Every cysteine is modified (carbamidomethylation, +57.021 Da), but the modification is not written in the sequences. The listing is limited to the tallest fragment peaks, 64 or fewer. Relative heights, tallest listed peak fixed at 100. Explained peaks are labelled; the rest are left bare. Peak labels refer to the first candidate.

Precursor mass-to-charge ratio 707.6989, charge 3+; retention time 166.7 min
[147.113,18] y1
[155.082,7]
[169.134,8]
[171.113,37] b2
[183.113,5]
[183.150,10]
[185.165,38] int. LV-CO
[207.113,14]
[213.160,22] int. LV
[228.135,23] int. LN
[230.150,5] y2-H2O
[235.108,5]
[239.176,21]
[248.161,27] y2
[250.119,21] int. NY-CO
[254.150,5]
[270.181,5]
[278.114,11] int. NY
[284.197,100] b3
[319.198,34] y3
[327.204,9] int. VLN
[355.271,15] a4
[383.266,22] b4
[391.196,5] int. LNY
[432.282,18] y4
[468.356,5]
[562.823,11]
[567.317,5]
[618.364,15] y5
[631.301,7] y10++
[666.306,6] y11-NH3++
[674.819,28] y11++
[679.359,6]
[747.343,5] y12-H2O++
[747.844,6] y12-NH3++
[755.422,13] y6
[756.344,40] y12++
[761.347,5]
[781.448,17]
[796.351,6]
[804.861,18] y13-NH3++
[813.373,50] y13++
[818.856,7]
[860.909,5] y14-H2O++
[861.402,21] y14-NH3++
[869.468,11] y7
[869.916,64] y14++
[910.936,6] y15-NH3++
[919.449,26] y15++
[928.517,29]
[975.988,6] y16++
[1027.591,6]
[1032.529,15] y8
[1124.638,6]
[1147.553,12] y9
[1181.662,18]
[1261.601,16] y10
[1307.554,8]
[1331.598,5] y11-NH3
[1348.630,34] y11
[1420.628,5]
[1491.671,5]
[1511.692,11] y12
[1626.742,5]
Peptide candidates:
  GLLVLNYSNDYNHWLATK (secure, 99%)
Monoisotopic mass: 2120.0691 Da; Intensity explained: 79%; Bond coverage: 16 of 17; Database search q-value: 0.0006; Neutral mass: 2120.075 Da; Peptide ends: one end was not made by the enzyme

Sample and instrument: The sample is from Mus musculus. Conditions of this sample: material: primary hepatocytes; genotype: liver-specific Cluh knockout. The protein sample was treated with trypsin for digestion. Mass spectrometer: Q Exactive. Fragmentation method: HCD.